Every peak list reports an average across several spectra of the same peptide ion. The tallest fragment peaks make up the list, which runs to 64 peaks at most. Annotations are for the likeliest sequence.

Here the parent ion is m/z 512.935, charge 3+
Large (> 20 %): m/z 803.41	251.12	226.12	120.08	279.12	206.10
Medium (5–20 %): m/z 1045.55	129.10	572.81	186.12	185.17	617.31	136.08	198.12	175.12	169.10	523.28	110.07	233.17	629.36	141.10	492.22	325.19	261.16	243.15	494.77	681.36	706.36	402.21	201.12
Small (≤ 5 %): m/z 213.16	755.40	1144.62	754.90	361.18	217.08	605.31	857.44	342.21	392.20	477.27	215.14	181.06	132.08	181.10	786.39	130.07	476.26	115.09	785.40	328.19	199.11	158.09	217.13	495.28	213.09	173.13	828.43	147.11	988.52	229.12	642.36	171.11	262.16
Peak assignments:
* 175.12 = y1 +R
* 361.18 = y3 +GE
* 181.10 = y3^2+
* 492.22 = y4 +M
* 605.31 = y5 +I
* 706.36 = y6 +T
* 803.41 = y7 +P
* 402.21 = y7^2+
* 279.12 = b2 +MF
* 392.20 = b3 +I
* 523.28 = b9^2+
* 158.09 = y1-17
* 785.40 = y7-18
* 786.39 = y7-17
* 251.12 = a2
* 171.11 = int PT-28
* 185.17 = int IV-28
* 199.11 = int PT
* 213.16 = int IV
* 215.14 = int TI
* 233.17 = int FI-28
* 261.16 = int FI
* 120.08 = immonium F
Plausible peptides:
1. MFIVGK(+58.01)PTIMGER, very strong
Explained intensity: 51%; From protein: Methionine aminopeptidase (map, P0AE18); Taxon: Escherichia coli; Residues whose order the peaks leave open: M1-F2, V4-K6, G11-E12

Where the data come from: The sample was taken from Escherichia coli. MS2 fragmentation method: HCD.